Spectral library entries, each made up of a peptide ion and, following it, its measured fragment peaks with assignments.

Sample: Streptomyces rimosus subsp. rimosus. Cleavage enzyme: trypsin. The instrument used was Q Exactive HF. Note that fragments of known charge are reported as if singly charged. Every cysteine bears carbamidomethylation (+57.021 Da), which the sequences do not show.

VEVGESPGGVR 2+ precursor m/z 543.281
84.045 (6%) [imm(E-H2O)]  84.082 (7%)  86.097 (18%)  101.072 (7%)  102.056 (18%) [imm(E)]  110.072 (63%)
129.103 (13%) [int. VG-CO]  138.067 (4%)  147.113 (7%)  155.082 (8%) [int. PG]  157.097 (9%) [int. VG]  158.092 (5%) [y1-NH3]
161.093 (4%)  169.097 (9%)  171.113 (6%)  175.119 (35%) [y1]  183.113 (7%)  185.166 (4%)
187.072 (9%) [int. GE]  201.124 (79%) [a2]  211.108 (4%) [b2-H2O]  213.160 (7%)  214.119 (5%) [int. GGV]  223.156 (23%)
226.119 (12%)  229.119 (100%) [b2]  230.114 (38%)  235.083 (17%)  243.146 (5%) [y5²⁺]  244.166 (16%)
251.150 (27%)  252.110 (20%)  261.156 (13%)  272.175 (7%)  286.141 (5%) [int. EVG]  312.155 (4%)
316.151 (16%)  328.188 (4%) [b3]  331.162 (10%)  332.208 (8%)  373.173 (23%) [int. VGES]  374.241 (5%)
468.257 (7%) [y5-NH3]  485.285 (32%) [y5]  517.245 (5%)  518.295 (8%)  525.266 (7%)  572.317 (44%) [y6]
673.364 (19%)  687.380 (15%)  701.356 (13%) [y7]  735.368 (5%)  744.401 (12%)  758.381 (99%) [y8]
833.438 (7%)  834.443 (51%)  857.449 (89%) [y9]  872.459 (4%)  946.504 (4%)  947.519 (17%)
968.479 (5%) [y10-H2O]  986.496 (11%) [y10]  1051.510 (9%)  1068.530 (4%)
Reliability: very high, 99%

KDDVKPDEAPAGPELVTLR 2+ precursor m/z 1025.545
175.120 (3%) [y1]  226.119 (2%) [b2-H2O]  244.130 (4%) [b2]  313.151 (1%)  341.147 (2%) [b3-H2O]  359.157 (4%) [b3]
413.161 (1%)  430.231 (5%) [a4]  440.214 (2%) [b4-H2O]  458.226 (10%) [b4]  586.321 (20%) [b5]  601.407 (1%) [y5]
626.327 (1%)  712.417 (1%)  740.362 (1%)  798.402 (3%) [b7]  884.521 (2%) [y8]  927.442 (2%) [b8]
961.511 (5%)  998.482 (6%) [b9]  1012.525 (2%)  1052.612 (18%) [y10]  1123.650 (7%) [y11]  1251.659 (1%)
1252.694 (8%) [y12]  1367.723 (2%) [y13]  1393.672 (1%)  1464.771 (69%) [y14]  1476.757 (4%)  1476.770 (1%)
1497.688 (1%)  1592.868 (12%) [y15]  1601.760 (1%)  1691.939 (5%) [y16]  1806.966 (2%) [y17]  2032.079 (5%)
2050.084 (100%) [parent]
Reliability: very high, 99%